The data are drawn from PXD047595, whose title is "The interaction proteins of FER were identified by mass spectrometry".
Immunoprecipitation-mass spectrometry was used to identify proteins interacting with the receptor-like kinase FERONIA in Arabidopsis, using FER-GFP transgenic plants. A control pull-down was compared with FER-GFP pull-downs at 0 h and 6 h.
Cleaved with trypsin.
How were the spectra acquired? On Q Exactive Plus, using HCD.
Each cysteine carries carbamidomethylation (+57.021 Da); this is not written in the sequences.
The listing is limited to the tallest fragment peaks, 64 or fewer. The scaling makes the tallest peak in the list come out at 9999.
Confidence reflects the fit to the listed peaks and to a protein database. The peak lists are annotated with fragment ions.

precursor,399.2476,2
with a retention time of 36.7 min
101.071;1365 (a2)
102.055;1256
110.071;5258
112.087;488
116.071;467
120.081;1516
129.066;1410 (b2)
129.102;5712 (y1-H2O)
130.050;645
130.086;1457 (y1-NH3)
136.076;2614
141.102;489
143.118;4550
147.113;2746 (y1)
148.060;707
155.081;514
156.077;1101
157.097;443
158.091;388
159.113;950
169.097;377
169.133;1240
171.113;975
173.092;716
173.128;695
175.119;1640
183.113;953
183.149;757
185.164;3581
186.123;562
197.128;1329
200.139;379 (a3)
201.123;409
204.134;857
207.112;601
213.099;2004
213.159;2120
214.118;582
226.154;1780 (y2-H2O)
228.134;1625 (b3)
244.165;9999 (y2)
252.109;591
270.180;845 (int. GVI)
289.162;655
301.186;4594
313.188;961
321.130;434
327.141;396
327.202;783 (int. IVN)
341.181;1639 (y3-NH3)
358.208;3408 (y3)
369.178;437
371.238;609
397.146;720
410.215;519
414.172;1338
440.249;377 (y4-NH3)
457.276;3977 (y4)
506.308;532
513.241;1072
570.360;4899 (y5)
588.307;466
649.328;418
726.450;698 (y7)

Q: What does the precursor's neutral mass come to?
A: First m/z − 1.00728, then × 2: 796.481 Da.

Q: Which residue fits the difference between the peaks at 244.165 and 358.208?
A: The match is asparagine (N): gap 114.043, residue mass 114.043.

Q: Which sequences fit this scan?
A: {"AGVIVNPK": "99%"}

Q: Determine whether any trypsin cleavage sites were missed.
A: None.

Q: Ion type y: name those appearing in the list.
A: y1, y2, y3, y4, y5 and y7.